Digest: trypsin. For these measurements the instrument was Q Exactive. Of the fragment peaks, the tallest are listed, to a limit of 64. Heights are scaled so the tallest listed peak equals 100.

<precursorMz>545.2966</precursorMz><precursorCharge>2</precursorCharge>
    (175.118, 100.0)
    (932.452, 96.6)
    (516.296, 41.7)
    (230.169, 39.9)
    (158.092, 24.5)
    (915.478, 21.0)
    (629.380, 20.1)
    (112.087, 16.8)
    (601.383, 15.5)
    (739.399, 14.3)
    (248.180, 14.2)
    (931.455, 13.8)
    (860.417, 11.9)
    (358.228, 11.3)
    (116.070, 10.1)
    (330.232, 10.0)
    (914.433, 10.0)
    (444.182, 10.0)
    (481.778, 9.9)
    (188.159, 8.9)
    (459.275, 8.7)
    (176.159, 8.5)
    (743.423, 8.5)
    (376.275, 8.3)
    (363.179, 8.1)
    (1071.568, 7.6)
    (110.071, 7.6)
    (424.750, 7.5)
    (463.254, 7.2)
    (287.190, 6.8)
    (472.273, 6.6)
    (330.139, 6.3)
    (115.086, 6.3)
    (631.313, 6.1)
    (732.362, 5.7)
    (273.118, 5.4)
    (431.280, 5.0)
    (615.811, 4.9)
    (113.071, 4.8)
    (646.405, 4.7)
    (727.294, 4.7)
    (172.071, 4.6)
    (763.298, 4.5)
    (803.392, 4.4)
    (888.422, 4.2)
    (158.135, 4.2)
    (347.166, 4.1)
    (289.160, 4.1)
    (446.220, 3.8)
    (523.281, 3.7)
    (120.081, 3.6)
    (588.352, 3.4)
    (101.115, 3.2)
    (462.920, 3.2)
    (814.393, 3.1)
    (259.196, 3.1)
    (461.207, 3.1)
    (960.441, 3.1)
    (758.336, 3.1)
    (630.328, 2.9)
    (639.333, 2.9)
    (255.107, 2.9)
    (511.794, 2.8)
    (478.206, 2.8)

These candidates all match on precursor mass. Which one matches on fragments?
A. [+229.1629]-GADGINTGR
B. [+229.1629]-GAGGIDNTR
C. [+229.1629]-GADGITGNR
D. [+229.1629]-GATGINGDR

Best fit: D

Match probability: 99%
Annotation: 112.087 Imm-R-NH3, 158.092 y1-NH3, 172.071 int. NG, 175.118 y1, 230.169 whole tag, 259.196 a1, 273.118 y2-NH3, 287.190 b1, 330.139 y3-NH3, 330.232 a2, 347.166 y3, 358.228 b2, 431.280 a3, 444.182 y4-NH3, 459.275 b3, 461.207 y4, 516.296 b4, 601.383 a5, 629.380 b5, 631.313 y6, 732.362 y7, 743.423 b6, 803.392 y8, 915.478 b8